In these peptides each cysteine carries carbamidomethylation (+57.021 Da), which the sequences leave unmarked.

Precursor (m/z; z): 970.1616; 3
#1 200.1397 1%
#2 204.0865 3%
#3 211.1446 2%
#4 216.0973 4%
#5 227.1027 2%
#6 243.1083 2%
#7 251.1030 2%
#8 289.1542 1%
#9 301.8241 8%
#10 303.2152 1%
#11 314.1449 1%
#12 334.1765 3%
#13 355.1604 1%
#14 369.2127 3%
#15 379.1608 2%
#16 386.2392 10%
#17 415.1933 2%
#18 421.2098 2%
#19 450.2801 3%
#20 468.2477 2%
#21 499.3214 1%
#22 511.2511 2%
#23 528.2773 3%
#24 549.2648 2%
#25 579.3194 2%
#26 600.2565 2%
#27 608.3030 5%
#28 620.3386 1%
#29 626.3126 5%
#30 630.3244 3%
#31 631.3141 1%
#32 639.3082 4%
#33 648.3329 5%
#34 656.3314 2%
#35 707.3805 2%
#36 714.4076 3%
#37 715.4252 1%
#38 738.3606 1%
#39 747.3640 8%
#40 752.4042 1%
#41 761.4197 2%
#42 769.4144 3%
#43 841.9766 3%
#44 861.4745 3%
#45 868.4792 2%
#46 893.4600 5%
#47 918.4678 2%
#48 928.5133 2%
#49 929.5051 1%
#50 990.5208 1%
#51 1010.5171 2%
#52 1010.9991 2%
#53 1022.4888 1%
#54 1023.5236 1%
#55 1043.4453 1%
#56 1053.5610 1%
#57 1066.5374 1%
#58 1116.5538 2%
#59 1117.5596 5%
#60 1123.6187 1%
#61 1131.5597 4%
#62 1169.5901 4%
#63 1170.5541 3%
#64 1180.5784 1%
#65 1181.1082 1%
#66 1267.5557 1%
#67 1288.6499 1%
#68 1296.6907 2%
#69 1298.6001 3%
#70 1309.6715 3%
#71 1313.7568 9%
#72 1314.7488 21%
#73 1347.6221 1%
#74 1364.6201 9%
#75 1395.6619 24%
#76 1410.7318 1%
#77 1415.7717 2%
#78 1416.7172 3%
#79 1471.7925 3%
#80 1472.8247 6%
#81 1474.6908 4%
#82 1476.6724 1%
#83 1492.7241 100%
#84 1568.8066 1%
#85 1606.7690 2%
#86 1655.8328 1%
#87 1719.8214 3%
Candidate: GLYSQVLQTAQNIPPEFEWQEFRK - confident
Mods: none
Mass error: +2.6 ppm
Share of listed intensity explained: 52%
From protein: PH domain-containing protein (SMACR_06313, A0A8S9A2Y7)
Protein's organism: Sordaria macrospora
Order not shown by the fragments: G1-Y3, A10-Q11, N12-I13, R23-K24
Peak identities: 1492.7241 -> y11; 1395.6619 -> y10; 648.3329 -> b6; 893.4600 -> y6; 1169.5901 -> y8; 216.0973 -> int. SQ; 1474.6908 -> y11-H2O; 1298.6001 -> y9; 334.1765 -> b3; 450.2801 -> y3; 630.3244 -> b6-H2O; 1719.8214 -> y13; 579.3194 -> y4; 243.1083 -> int. QN; 227.1027 -> int. PE; 251.1030 -> int. YS; 707.3805 -> y5; 379.1608 -> int. YSQ; 1010.5171 -> y16++; 415.1933 -> int. TAQN; 761.4197 -> b7; 211.1446 -> int. IP; 421.2098 -> b4; 549.2648 -> b5; 314.1449 -> int. AQN; 738.3606 -> y11-NH3++; 631.3141 -> b6-NH3; 620.3386 -> a6; 990.5208 -> b9; 303.2152 -> y2; 1022.4888 -> y7
Another precursor seems to contribute: AGEPIGTPELLFSQIPAAK [z=2] - 355.1604 -> b4; 386.2392 -> y4; 499.3214 -> y5; 626.3126 -> b7; 714.4076 -> y7; 861.4745 -> y8

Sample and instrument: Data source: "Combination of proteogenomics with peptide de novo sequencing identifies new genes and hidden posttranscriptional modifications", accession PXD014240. In terms of species, the sample is from Sordaria macrospora. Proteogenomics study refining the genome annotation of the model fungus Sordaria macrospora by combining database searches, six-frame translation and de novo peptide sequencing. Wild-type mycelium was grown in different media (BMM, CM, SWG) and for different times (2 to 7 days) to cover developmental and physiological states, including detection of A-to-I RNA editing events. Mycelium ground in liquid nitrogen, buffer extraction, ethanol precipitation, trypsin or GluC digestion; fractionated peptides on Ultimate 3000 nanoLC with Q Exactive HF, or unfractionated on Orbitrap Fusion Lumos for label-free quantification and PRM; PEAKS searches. Sample conditions: strain: R19027 (wild type); genotype: wild type; genome: PRJNA391581; material: mycelium; time: 7 days; medium: BMM liquid medium; method: trypsin digestion, pH 8. enzyme=trypsin.